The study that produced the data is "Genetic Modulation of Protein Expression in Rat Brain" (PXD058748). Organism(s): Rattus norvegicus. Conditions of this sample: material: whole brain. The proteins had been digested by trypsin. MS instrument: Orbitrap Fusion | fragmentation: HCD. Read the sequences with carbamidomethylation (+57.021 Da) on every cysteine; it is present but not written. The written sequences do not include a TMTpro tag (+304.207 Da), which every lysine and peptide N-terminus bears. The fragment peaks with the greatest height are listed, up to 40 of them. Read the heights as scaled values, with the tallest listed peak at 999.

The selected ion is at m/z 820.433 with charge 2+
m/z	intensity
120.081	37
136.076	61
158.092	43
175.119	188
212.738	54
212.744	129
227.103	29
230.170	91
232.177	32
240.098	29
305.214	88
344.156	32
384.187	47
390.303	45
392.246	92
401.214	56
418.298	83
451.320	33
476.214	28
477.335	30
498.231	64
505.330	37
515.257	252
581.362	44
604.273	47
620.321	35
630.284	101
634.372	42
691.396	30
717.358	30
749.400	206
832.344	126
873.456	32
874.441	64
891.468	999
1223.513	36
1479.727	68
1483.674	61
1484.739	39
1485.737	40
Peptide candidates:
1. SLEDPYSQQIR, near certain, 99%
Backbone bonds with an ion: 5 of 10; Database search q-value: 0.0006; Source protein: Integrator complex subunit 7 (Ints7, A0ABK0LTG8); Residues: 938-948; Observed mass: 1638.851 Da; Stretches of unproven order: P5-I10
Marked peaks:
120.081	37	n/a
136.076	61	Imm-Y
158.092	43	y1-NH3
175.119	188	y1
212.738	54	n/a
212.744	129	n/a
227.103	29	n/a
230.170	91	n/a
232.177	32	n/a
240.098	29	n/a
305.214	88	cleaved tag
344.156	32	SQQ internal
384.187	47	n/a
390.303	45	n/a
392.246	92	b1
401.214	56	n/a
418.298	83	n/a
451.320	33	n/a
476.214	28	PYSQ internal
477.335	30	a2
498.231	64	n/a
505.330	37	b2
515.257	252	n/a
581.362	44	n/a
604.273	47	PYSQQ internal
620.321	35	n/a
630.284	101	n/a
634.372	42	b3
691.396	30	n/a
717.358	30	PYSQQI internal
749.400	206	b4
832.344	126	n/a
873.456	32	y7-H2O
874.441	64	y7-NH3
891.468	999	y7
1223.513	36	n/a
1479.727	68	n/a
1483.674	61	n/a
1484.739	39	n/a
1485.737	40	n/a